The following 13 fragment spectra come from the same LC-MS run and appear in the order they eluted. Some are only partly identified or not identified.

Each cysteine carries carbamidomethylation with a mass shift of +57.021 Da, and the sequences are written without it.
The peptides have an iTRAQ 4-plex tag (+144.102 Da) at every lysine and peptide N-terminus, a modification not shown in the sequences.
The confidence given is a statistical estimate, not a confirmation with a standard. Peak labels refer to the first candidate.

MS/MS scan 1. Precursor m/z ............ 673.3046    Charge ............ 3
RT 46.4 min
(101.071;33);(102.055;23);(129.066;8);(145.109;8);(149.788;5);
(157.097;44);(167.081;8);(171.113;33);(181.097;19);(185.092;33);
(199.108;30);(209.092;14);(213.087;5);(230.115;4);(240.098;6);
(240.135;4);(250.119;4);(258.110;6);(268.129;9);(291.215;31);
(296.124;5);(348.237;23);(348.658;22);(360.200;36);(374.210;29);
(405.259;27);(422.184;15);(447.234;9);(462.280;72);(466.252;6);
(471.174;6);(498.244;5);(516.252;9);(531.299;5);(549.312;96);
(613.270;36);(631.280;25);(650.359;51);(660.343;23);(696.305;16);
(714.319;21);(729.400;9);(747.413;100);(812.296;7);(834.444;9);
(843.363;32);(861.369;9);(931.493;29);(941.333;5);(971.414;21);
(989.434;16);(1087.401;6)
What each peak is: {"101.071": "imm(Q)", "102.055": "imm(E)", "145.109": "intact tag", "157.097": "PS-CO internal", "167.081": "PS-H2O internal", "171.113": "PT-CO internal", "181.097": "PT-H2O internal", "185.092": "PS internal", "199.108": "PT internal", "230.115": "EQ-CO internal", "240.098": "EQ-H2O internal", "258.110": "EQ internal", "291.215": "y(1)+", "348.237": "y(2)+", "360.200": "b(2)+", "374.210": "y(7)++", "405.259": "y(3)+", "447.234": "b(3)+", "462.280": "y(4)+", "466.252": "y(9)++", "516.252": "b(4)-H3PO4+", "531.299": "y(5)-H2O+", "549.312": "y(5)+", "631.280": "b(5)-H3PO4+", "650.359": "y(6)+", "729.400": "y(7)-H2O+", "747.413": "y(7)+", "812.296": "b(6)-H2O+", "834.444": "y(8)+", "861.369": "b(7)-H3PO4+", "931.493": "y(9)+", "941.333": "b(7)-H2O+", "989.434": "b(8)-H3PO4+", "1087.401": "b(8)+"}
Sequences that fit:
#1 SQSS[Phospho]DTEQPSPTSGGGK | 95%
Molecular formula: C72[13C]6H129N22[15N]2O36P | Mass error: +1.9 ppm | Matched intensity: 77% | Species: Mus musculus | Precursor neutral mass: 2016.892 Da

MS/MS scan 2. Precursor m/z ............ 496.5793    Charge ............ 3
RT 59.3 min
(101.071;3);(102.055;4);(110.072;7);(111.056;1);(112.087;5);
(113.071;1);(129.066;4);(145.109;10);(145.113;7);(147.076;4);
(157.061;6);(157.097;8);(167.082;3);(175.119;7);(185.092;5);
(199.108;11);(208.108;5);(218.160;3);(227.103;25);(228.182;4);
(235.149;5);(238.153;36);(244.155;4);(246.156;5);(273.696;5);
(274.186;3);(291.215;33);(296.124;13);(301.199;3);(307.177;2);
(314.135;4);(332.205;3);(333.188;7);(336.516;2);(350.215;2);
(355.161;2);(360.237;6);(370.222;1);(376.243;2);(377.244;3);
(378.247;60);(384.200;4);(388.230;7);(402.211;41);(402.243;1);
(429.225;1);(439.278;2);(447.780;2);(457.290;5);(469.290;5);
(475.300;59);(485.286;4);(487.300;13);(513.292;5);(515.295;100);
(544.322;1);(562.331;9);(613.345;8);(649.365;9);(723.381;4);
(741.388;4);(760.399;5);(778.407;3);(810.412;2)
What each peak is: {"102.055": "imm(E)", "145.109": "intact tag", "157.097": "SP-CO internal", "167.082": "SP-H2O internal", "185.092": "SP internal", "199.108": "PE-CO internal", "218.160": "a(1)+", "227.103": "PE internal", "238.153": "y(3)++", "246.156": "b(1)+", "274.186": "y(1)-NH3+", "291.215": "y(1)+", "296.124": "PES-H2O internal", "314.135": "PES internal", "333.188": "b(2)+", "360.237": "y(2)-H2O+", "378.247": "y(2)+", "402.211": "b(3)-H3PO4+", "429.225": "y(7)-H2O++", "457.290": "y(3)-H2O+", "475.300": "y(3)+", "515.295": "b(4)-H3PO4+", "544.322": "y(4)-H2O+", "562.331": "y(4)+", "649.365": "y(5)+", "741.388": "b(6)-H3PO4+", "760.399": "y(6)-H2O+", "778.407": "y(6)+"}
Sequences that fit:
#1 TSS[Phospho]LPESSPSK | 98%
Molecular formula: C54[13C]6H103N14[15N]2O25P | Mass error: +0.1 ppm | Matched intensity: 77% | Species: Mus musculus | Precursor neutral mass: 1486.716 Da

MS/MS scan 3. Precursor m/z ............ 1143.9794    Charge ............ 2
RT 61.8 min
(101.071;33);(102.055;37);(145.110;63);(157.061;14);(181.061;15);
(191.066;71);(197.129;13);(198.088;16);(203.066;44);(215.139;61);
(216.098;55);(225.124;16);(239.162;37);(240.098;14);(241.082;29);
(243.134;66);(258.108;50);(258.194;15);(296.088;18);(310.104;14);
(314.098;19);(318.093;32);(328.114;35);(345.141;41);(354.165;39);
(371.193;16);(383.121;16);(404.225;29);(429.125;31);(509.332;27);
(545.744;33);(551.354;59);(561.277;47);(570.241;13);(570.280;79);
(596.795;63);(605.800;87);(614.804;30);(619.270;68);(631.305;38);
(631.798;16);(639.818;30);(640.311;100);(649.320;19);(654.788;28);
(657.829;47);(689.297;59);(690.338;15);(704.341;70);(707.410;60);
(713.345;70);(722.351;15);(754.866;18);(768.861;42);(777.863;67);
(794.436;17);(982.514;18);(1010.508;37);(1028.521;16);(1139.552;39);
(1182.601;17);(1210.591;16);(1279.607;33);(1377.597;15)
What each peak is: {"101.071": "imm(Q)", "102.055": "imm(E)", "145.110": "intact tag", "191.066": "y(2)+", "258.194": "b(1)+", "318.093": "SDD internal", "345.141": "SQE internal", "371.193": "QEL internal", "551.354": "b(3)+", "570.280": "b(9)-H3PO4++", "605.800": "b(10)-H3PO4++", "619.270": "b(9)++", "649.320": "b(11)-H3PO4++", "654.788": "b(10)++", "689.297": "b(11)-H2O++", "707.410": "b(5)-H3PO4+", "713.345": "b(12)-H3PO4++", "777.863": "b(13)-H3PO4++", "794.436": "b(6)-H3PO4+", "1010.508": "b(8)-H3PO4+", "1139.552": "b(9)-H3PO4+", "1210.591": "b(10)-H3PO4+", "1377.597": "b(11)-H2O+"}
Sequences that fit:
#1 IHRSS[Phospho]SSEEASQELESDDG | 30%
#2 IHRSSS[Phospho]SEEASQELESDDG | 30%
#3 IHRSSSS[Phospho]EEASQELESDDG | 25%
#4 IHRS[Phospho]SSSEEASQELESDDG | 15%
These differ only in where the modification sits.
Species: Mus musculus | Precursor neutral mass: 2285.944 Da

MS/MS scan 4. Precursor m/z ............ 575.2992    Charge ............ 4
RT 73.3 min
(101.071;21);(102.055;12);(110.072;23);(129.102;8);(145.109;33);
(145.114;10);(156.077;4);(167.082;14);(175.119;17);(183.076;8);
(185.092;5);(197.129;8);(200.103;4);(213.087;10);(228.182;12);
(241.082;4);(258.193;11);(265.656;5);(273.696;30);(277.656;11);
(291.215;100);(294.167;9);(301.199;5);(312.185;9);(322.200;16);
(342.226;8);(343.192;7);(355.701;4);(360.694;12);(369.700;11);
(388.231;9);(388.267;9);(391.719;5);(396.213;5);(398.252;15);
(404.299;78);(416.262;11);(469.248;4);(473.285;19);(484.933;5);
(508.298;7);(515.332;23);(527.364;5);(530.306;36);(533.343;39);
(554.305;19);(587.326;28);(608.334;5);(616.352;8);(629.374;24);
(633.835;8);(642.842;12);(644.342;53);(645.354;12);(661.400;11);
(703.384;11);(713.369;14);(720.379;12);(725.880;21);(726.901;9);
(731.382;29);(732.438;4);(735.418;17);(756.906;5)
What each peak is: {"101.071": "imm(Q)", "102.055": "imm(E)", "145.109": "intact tag", "167.082": "SP-H2O internal", "185.092": "SP internal", "200.103": "AQ internal", "213.087": "PD internal", "258.193": "b(1)+", "291.215": "y(1)+", "322.200": "y(4)-H2O++", "388.231": "DK internal", "388.267": "a(3)+", "398.252": "b(3)-H2O+", "404.299": "y(2)+", "416.262": "b(3)+", "473.285": "b(4)+", "515.332": "y(3)-H2O+", "530.306": "b(5)+", "533.343": "y(3)+", "587.326": "b(6)+", "608.334": "b(11)++", "616.352": "a(7)+", "629.374": "y(9)-H3PO4++", "642.842": "b(12)-H3PO4++", "644.342": "b(7)+", "661.400": "y(4)+", "703.384": "a(8)+", "713.369": "b(8)-H2O+", "731.382": "b(8)+", "732.438": "y(5)+", "735.418": "y(11)-H3PO4++"}
Sequences that fit:
#1 LGTGGGGSPDKS[Phospho]PSAQELK | 85%
#2 LGTGGGGSPDKSPS[Phospho]AQELK | 10%
These differ only in where the modification sits.
Molecular formula: C86[13C]9H161N25[15N]3O35P | Mass error: +2.1 ppm | Matched intensity: 68% | Species: Mus musculus | Precursor neutral mass: 2297.168 Da

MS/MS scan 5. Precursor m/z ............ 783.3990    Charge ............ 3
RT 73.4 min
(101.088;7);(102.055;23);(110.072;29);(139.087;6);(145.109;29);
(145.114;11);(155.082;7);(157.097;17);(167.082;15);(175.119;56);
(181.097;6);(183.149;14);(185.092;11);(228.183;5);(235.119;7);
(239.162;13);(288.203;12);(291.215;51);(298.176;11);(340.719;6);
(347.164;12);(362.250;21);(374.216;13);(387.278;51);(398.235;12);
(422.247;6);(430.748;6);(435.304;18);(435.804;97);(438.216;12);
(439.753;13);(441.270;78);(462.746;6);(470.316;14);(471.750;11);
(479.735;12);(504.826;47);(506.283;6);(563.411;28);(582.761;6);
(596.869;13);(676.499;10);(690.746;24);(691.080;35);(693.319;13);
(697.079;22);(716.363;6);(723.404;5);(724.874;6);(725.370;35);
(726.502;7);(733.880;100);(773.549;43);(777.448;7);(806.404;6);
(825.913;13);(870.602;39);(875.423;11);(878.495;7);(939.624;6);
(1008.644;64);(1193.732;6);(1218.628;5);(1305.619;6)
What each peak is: {"145.109": "intact tag", "291.215": "y(1)+", "298.176": "b(5)-H3PO4++", "347.164": "b(5)++", "387.278": "y(4)++", "398.235": "b(7)-H3PO4++", "435.804": "y(5)++", "438.216": "b(7)-H2O++", "441.270": "b(3)-H3PO4+", "470.316": "y(6)-H3PO4++", "471.750": "b(8)-H3PO4++", "563.411": "y(2)+", "676.499": "y(3)+", "693.319": "b(5)+", "773.549": "y(4)+", "806.404": "b(6)+", "870.602": "y(5)+", "875.423": "b(7)-H2O+", "939.624": "y(6)-H3PO4+"}
Sequences that fit:
#1 RAS[Phospho]PGLSM[Oxidation]PSSS[Phospho]PPIKK | 95%
Molecular formula: C87[13C]9H168N25[15N]3O33P2S | Mass error: +0.6 ppm | Matched intensity: 41% | Species: Mus musculus | Precursor neutral mass: 2347.175 Da

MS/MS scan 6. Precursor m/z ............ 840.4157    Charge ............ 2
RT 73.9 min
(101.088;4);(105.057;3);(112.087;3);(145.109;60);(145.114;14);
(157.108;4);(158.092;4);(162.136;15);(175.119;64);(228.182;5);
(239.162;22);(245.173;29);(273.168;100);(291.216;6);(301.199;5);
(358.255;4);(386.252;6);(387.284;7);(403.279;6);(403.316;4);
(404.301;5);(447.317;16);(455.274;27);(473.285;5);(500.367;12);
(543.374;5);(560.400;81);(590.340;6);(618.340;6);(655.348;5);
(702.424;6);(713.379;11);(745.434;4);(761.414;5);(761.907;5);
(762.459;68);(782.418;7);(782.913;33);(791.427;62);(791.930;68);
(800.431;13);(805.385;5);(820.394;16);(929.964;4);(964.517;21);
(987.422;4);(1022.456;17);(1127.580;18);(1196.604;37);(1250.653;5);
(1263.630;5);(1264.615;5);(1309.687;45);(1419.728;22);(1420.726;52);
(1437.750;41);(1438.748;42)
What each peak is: {"112.087": "imm(R-NH3)", "145.109": "intact tag", "157.108": "y(1)-H2O+", "158.092": "y(1)-NH3+", "175.119": "y(1)+", "245.173": "a(1)+", "273.168": "b(1)+", "358.255": "a(2)+", "386.252": "b(2)+", "447.317": "y(2)+", "455.274": "b(3)-H3PO4+", "543.374": "y(3)-NH3+", "560.400": "y(3)+", "618.340": "b(4)-H3PO4+", "655.348": "y(10)-H3PO4++", "745.434": "y(5)-NH3+", "762.459": "y(5)+", "791.427": "prec-H3PO4++", "791.930": "prec-H3PO4++ iso1", "820.394": "b(6)-H3PO4+", "964.517": "y(7)+", "1022.456": "b(8)-H3PO4+", "1127.580": "y(8)+", "1196.604": "y(9)-H3PO4+", "1309.687": "y(10)-H3PO4+"}
Sequences that fit:
#1 QLS[Phospho]YSDSDLKR | 99%
Molecular formula: C63[13C]6H115N18[15N]2O26P | Mass error: -0.2 ppm | Matched intensity: 67% | Species: Mus musculus | Precursor neutral mass: 1678.817 Da

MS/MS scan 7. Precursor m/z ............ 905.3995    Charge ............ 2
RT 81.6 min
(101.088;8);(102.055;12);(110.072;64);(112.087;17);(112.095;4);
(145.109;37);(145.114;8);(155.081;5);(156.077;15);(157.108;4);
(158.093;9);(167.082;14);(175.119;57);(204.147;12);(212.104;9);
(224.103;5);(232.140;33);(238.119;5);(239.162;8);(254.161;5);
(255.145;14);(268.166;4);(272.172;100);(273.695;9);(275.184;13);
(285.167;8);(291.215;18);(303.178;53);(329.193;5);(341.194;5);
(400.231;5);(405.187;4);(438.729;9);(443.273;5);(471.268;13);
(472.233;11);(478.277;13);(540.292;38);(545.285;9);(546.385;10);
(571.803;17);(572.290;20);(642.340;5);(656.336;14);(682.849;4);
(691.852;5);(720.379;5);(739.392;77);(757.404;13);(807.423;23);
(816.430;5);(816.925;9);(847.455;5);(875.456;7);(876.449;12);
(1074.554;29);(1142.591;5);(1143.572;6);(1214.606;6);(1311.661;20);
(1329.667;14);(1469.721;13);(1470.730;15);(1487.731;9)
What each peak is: {"110.072": "imm(H)", "112.087": "imm(R-NH3)", "145.109": "intact tag", "155.081": "PG internal", "157.108": "y(1)-H2O+", "158.093": "y(1)-NH3+", "175.119": "y(1)+", "204.147": "a(1)+", "232.140": "b(1)+", "254.161": "y(2)-H2O+", "255.145": "y(2)-NH3+", "268.166": "PGL internal", "272.172": "y(2)+", "275.184": "a(2)+", "285.167": "b(2)-H2O+", "303.178": "b(2)+", "341.194": "y(3)-H3PO4+", "400.231": "b(3)+", "438.729": "y(8)-H3PO4++", "443.273": "a(4)+", "471.268": "b(4)+", "472.233": "y(4)-H3PO4+", "540.292": "b(5)-H3PO4+", "571.803": "b(11)-H3PO4++", "642.340": "y(6)-H3PO4+", "739.392": "y(7)-H3PO4+", "875.456": "b(8)-H3PO4+", "876.449": "y(8)-H3PO4+", "1074.554": "y(10)-H3PO4+"}
Sequences that fit:
#1 SAPAS[Phospho]PTHPGLMS[Phospho]PR | 99%
Molecular formula: C68[13C]3H118N21[15N]O27P2S | Mass error: +2.3 ppm | Matched intensity: 66% | Species: Mus musculus | Precursor neutral mass: 1808.784 Da

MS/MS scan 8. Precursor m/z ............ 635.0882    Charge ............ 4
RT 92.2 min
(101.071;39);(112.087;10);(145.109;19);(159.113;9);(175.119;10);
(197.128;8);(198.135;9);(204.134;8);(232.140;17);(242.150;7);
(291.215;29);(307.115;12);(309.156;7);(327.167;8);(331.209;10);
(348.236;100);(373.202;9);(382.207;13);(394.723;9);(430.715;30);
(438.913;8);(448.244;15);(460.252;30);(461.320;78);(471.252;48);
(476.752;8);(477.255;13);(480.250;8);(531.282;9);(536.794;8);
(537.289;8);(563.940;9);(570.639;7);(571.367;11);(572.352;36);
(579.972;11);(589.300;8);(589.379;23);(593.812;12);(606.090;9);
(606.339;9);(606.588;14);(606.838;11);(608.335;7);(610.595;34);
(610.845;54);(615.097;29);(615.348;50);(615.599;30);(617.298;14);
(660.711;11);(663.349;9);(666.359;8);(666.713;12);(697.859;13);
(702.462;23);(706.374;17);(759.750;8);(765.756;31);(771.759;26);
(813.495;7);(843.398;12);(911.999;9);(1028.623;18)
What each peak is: {"101.071": "imm(Q)", "112.087": "imm(R-NH3)", "145.109": "intact tag", "232.140": "b(1)+", "242.150": "QL internal", "291.215": "y(1)+", "309.156": "PTQ-H2O internal", "327.167": "PTQ internal", "331.209": "b(2)+", "348.236": "y(2)+", "373.202": "b(5)++", "430.715": "b(6)++", "448.244": "b(10)+++", "460.252": "b(3)+", "461.320": "y(3)+", "480.250": "b(7)++", "536.794": "b(8)++", "571.367": "y(4)-H2O+", "572.352": "y(4)-NH3+", "589.300": "b(4)+", "589.379": "y(4)+", "593.812": "b(9)++", "610.595": "prec-H3PO4++++", "610.845": "prec-H3PO4++++ iso1", "663.349": "b(10)-NH3++", "702.462": "y(5)+", "706.374": "b(11)-H3PO4++", "813.495": "y(6)-NH3+", "843.398": "b(6)-NH3+", "1028.623": "y(8)+"}
Sequences that fit:
#1 SVEERDVINRS[Phospho]PTQLQLGK | 99%
Molecular formula: C99[13C]6H182N31[15N]2O37P | Mass error: -0.7 ppm | Matched intensity: 58% | Species: Mus musculus | Precursor neutral mass: 2536.324 Da

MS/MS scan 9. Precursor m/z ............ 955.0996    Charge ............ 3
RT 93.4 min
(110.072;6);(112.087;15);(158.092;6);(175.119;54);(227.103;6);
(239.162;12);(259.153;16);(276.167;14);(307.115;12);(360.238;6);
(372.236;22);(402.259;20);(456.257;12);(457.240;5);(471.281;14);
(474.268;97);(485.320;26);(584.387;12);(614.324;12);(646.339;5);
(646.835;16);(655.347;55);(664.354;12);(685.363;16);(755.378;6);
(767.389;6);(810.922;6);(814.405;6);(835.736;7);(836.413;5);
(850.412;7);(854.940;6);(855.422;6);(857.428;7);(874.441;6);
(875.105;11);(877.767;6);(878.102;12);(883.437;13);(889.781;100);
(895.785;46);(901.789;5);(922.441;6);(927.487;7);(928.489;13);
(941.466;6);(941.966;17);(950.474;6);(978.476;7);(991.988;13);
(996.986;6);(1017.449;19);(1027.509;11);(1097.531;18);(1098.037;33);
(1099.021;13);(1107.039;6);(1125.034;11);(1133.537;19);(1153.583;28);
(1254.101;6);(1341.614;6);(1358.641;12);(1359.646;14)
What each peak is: {"112.087": "imm(R-NH3)", "158.092": "y(1)-NH3+", "175.119": "y(1)+", "227.103": "PE internal", "276.167": "y(2)+", "402.259": "b(2)+", "456.257": "y(4)-H2O+", "457.240": "y(4)-NH3+", "471.281": "b(3)-H2O+", "474.268": "y(4)+", "614.324": "y(6)-H3PO4+", "655.347": "y(12)-H3PO4++", "685.363": "y(7)-H3PO4+", "810.922": "y(15)-H3PO4++", "814.405": "y(8)-H3PO4+", "922.441": "prec-H3PO4+++", "927.487": "y(9)-H3PO4+", "978.476": "b(7)+", "991.988": "b(16)-H3PO4++", "1027.509": "b(17)-H3PO4++", "1153.583": "y(11)-H3PO4+", "1358.641": "b(11)-H3PO4+", "1359.646": "b(11)-H3PO4+ iso1"}
Sequences that fit:
#1 TRSWESSS[Phospho]PVDRPELEAAS[Phospho]PTTR | 75%
#2 TRS[Phospho]WESSSPVDRPELEAAS[Phospho]PTTR | 20%
These differ only in where the modification sits.
Species: Mus musculus | Precursor neutral mass: 2862.277 Da

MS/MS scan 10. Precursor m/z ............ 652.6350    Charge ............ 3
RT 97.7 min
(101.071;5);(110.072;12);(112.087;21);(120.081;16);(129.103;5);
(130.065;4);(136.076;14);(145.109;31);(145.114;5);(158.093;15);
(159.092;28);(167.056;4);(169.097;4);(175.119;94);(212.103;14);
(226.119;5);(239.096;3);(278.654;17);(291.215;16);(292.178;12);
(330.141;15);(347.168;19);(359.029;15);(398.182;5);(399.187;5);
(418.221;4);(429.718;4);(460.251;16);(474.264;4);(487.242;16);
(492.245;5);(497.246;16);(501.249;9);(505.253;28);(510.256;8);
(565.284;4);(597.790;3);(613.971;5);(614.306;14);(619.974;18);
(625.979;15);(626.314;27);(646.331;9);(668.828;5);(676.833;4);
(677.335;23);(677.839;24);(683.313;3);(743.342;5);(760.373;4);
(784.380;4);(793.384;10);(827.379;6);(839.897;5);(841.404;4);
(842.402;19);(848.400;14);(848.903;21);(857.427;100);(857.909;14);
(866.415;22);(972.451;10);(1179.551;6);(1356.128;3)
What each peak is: {"101.071": "imm(Q)", "112.087": "imm(R-NH3)", "120.081": "imm(F)", "145.109": "intact tag", "158.093": "y(1)-NH3+", "159.092": "imm(W)", "175.119": "y(1)+", "212.103": "PN internal", "226.119": "PQ internal", "292.178": "b(1)+", "330.141": "y(3)-NH3+", "347.168": "y(3)+", "398.182": "PNW internal", "418.221": "b(3)-H2O+", "460.251": "y(4)+", "497.246": "PQRD internal", "501.249": "b(8)-H3PO4++", "505.253": "b(4)-H3PO4+", "619.974": "prec-H3PO4+++", "646.331": "y(5)+", "668.828": "y(11)-NH3++", "677.335": "y(11)++", "677.839": "y(11)++ iso1", "683.313": "PNWIGD internal", "743.342": "y(6)-NH3+", "760.373": "y(6)+", "842.402": "b(14)-H3PO4++", "857.427": "y(7)+", "972.451": "y(8)+"}
Sequences that fit:
#1 FGSS[Phospho]PQRDPNWIGDR | 70%
#2 FGS[Phospho]SPQRDPNWIGDR | 25%
These differ only in where the modification sits.
Species: Mus musculus | Precursor neutral mass: 1954.883 Da

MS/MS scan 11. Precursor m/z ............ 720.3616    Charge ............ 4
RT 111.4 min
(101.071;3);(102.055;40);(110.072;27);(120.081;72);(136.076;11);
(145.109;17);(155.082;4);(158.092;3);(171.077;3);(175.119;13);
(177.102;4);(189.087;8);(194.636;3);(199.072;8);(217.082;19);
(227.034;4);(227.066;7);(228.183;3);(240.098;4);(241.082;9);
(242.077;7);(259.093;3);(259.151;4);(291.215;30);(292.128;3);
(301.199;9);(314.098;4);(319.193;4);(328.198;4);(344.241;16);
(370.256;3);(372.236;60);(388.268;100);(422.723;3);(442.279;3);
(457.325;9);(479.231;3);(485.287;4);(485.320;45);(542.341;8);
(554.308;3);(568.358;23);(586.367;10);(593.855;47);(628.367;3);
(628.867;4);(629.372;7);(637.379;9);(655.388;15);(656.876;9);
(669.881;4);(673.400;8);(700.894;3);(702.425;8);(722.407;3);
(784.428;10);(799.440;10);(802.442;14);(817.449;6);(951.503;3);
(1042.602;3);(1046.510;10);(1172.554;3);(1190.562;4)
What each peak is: {"102.055": "imm(E)", "120.081": "imm(F)", "145.109": "intact tag", "171.077": "TS-H2O internal", "189.087": "TS internal", "194.636": "y(2)++", "199.072": "SE-H2O internal", "217.082": "SE internal", "241.082": "EE-H2O internal", "259.093": "EE internal", "259.151": "b(2)+", "291.215": "y(1)+", "292.128": "SGF internal", "344.241": "a(3)+", "370.256": "y(2)-H2O+", "372.236": "b(3)+", "388.268": "y(2)+", "457.325": "a(4)+", "485.287": "PKD internal", "485.320": "b(4)+", "568.358": "b(5)-H2O+", "586.367": "b(5)+", "593.855": "y(8)++", "628.367": "y(9)-H3PO4++", "628.867": "y(9)-H3PO4++ iso1", "655.388": "b(6)-H2O+", "673.400": "b(6)+", "702.425": "y(5)+", "722.407": "y(11)-H3PO4++", "784.428": "b(7)-H2O+", "799.440": "y(6)-H2O+", "802.442": "b(7)+", "817.449": "y(6)+", "1046.510": "b(9)+", "1172.554": "b(11)-H2O+", "1190.562": "b(11)+"}
Sequences that fit:
#1 GGLLTSEEDSGFSTS[Phospho]PKDNSLPK | 80%
#2 GGLLTSEEDSGFS[Phospho]TSPKDNSLPK | 10%
These differ only in where the modification sits.
Precursor neutral mass: 2877.417 Da

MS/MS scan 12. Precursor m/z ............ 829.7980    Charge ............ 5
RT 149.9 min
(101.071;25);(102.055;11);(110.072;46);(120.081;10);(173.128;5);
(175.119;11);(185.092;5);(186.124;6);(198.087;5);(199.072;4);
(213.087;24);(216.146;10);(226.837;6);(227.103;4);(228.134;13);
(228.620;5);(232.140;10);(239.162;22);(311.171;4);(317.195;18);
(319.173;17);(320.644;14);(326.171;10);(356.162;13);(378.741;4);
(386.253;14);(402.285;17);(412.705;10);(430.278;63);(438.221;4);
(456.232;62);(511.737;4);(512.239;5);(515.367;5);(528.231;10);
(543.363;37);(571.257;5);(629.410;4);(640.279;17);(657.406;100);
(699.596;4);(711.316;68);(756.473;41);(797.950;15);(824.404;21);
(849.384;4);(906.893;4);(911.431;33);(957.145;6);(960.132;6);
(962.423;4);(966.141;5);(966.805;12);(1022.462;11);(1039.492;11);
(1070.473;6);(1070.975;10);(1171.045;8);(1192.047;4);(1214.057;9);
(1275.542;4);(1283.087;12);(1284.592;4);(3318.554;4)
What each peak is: {"101.071": "imm(Q)", "102.055": "imm(E)", "110.072": "imm(H)", "175.119": "y(1)+", "185.092": "PD-CO internal", "213.087": "PD internal", "216.146": "b(1)+", "228.134": "LN internal", "228.620": "y(4)++", "232.140": "y(2)+", "311.171": "NVP internal", "317.195": "b(2)+", "319.173": "y(3)+", "320.644": "y(6)-H3PO4++", "326.171": "PDL internal", "356.162": "y(7)-H3PO4++", "402.285": "a(3)+", "412.705": "y(8)-H3PO4++", "430.278": "b(3)+", "438.221": "y(4)-H2O+", "456.232": "y(4)+", "515.367": "a(4)+", "528.231": "PDLSD internal", "543.363": "b(4)+", "571.257": "y(5)+", "629.410": "a(5)+", "640.279": "y(6)-H3PO4+", "657.406": "b(5)+", "711.316": "y(7)-H3PO4+", "756.473": "b(6)+", "824.404": "y(8)-H3PO4+", "911.431": "y(9)-H3PO4+", "1039.492": "y(10)-H3PO4+", "1214.057": "y(23)-H3PO4++"}
Sequences that fit:
#1 ATLLNVPDLSDSIHSANASERDDISEIQSLAS[Phospho]DHSGR | 90%
Molecular formula: C165[13C]3H275N51[15N]O68P | Mass error: +1.6 ppm | Matched intensity: 78% | Species: Mus musculus | Precursor neutral mass: 4143.954 Da

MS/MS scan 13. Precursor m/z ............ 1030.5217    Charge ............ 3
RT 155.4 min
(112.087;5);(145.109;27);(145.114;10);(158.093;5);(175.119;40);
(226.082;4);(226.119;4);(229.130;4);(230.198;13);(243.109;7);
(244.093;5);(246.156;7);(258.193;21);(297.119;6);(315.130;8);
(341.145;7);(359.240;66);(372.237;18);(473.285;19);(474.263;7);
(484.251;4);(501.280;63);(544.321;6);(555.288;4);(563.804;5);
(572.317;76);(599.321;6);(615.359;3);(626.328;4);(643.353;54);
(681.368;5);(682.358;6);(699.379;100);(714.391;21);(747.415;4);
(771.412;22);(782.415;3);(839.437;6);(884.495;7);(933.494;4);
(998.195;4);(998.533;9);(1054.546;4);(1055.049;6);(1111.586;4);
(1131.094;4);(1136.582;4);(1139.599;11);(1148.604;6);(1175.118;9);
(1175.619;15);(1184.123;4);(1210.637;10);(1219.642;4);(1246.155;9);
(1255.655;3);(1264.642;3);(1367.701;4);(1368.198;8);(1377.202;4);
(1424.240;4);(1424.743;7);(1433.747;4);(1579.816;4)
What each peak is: {"112.087": "imm(R-NH3)", "145.109": "intact tag", "158.093": "y(1)-NH3+", "175.119": "y(1)+", "226.082": "NE-H2O internal", "226.119": "PQ internal", "229.130": "y(2)-NH3+", "230.198": "a(1)+", "243.109": "NQ internal", "244.093": "NE internal", "246.156": "y(2)+", "258.193": "b(1)+", "297.119": "NEA-H2O internal", "315.130": "NEA internal", "341.145": "PQD internal", "359.240": "y(3)+", "372.237": "b(2)+", "473.285": "a(3)+", "474.263": "y(4)+", "484.251": "b(3)-NH3+", "501.280": "b(3)+", "544.321": "a(4)+", "555.288": "b(4)-NH3+", "572.317": "b(4)+", "615.359": "a(5)+", "626.328": "b(5)-NH3+", "643.353": "b(5)+", "681.368": "y(6)-H2O+", "682.358": "y(6)-NH3+", "699.379": "y(6)+", "714.391": "b(6)+", "747.415": "y(14)-H3PO4++", "771.412": "b(7)+", "782.415": "y(7)-H3PO4+", "839.437": "y(8)-H3PO4+", "884.495": "b(8)+", "933.494": "y(18)-H3PO4++", "998.533": "b(9)+", "1054.546": "y(20)-H3PO4++", "1055.049": "y(20)-H3PO4++ iso1", "1139.599": "y(22)-H3PO4++", "1175.118": "y(23)-H3PO4++", "1175.619": "y(23)-H3PO4++ iso1", "1210.637": "y(24)-H3PO4++", "1246.155": "y(25)-H3PO4++", "1367.701": "y(27)-H3PO4++", "1368.198": "y(27)-H3PO4++ iso1"}
Sequences that fit:
#1 LNEAAAGLNQAATELVQASRGT[Phospho]PQDLAR | 95%
Molecular formula: C123[13C]3H214N40[15N]O47P | Mass error: +0.3 ppm | Matched intensity: 90% | Species: Mus musculus | Precursor neutral mass: 3088.543 Da

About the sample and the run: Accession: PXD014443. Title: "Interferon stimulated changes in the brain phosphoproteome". The specimen is from Mus musculus. Recorded for this sample: material: primary astrocytes; extract: singly phosphorylated peptides; fraction: 2. Protease used: trypsin. Mass spectrometer: Q Exactive.